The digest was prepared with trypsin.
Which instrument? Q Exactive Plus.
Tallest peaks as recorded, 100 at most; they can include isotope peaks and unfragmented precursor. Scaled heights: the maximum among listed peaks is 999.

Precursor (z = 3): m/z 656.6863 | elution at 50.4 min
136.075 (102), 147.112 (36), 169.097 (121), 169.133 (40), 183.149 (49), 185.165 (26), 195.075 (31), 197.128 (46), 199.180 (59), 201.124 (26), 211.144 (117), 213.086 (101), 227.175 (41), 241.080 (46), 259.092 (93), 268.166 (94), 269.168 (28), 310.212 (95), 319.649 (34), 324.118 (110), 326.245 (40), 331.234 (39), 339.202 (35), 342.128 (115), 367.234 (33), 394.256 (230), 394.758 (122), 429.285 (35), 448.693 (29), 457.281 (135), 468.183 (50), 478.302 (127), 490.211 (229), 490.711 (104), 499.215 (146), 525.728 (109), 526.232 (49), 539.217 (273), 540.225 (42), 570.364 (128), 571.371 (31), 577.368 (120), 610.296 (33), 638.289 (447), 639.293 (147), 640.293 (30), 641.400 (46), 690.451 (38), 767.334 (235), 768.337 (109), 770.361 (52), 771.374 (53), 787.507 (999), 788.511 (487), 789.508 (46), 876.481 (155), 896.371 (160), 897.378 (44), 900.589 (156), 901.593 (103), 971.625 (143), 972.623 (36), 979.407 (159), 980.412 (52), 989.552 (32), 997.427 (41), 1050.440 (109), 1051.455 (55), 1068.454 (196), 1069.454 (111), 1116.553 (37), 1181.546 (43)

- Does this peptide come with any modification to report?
  No reportable modification.

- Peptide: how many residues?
  The peptide has 18 residues.

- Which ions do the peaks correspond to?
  {"147.112": "y1", "183.149": "int LP-28", "201.124": "y2-17", "211.144": "int LP", "241.080": "int EE-18", "259.092": "int EE", "310.212": "int PLV", "319.649": "b6(2+)", "331.234": "y3", "394.256": "y7(2+)", "394.758": "y7(2+)+i", "448.693": "b8(2+)", "457.281": "int PLVF", "468.183": "b4", "478.302": "y4", "490.211": "b9-18(2+)", "490.711": "b9-18(2+)+i", "499.215": "b9(2+)", "525.728": "b10-18(2+)", "526.232": "b10-18(2+)+i", "539.217": "b5", "540.225": "b5+i", "570.364": "int PLVFL", "571.371": "int PLVFL+i", "577.368": "y5", "610.296": "a6", "638.289": "b6", "639.293": "b6+i", "640.293": "b6+2i", "641.400": "int PLVFLA", "690.451": "y6", "767.334": "b7", "768.337": "b7+i", "787.507": "y7", "788.511": "y7+i", "789.508": "y7+2i", "896.371": "b8", "897.378": "b8+i", "900.589": "y8", "901.593": "y8+i", "971.625": "y9", "972.623": "y9+i", "979.407": "b9-18", "980.412": "b9-18+i", "997.427": "b9", "1050.440": "b10-18", "1068.454": "b10", "1069.454": "b10+i", "1181.546": "b11"}

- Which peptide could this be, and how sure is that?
  HSQDAVEETALPLVFLAK
Match probability: 0.99
Other possibilities: none close

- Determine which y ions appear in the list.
  y1, y3, y4, y5, y6, y7, y8 and y9.

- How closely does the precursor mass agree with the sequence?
  The m/z should be 656.6861 in theory, so the error is +0.3 ppm.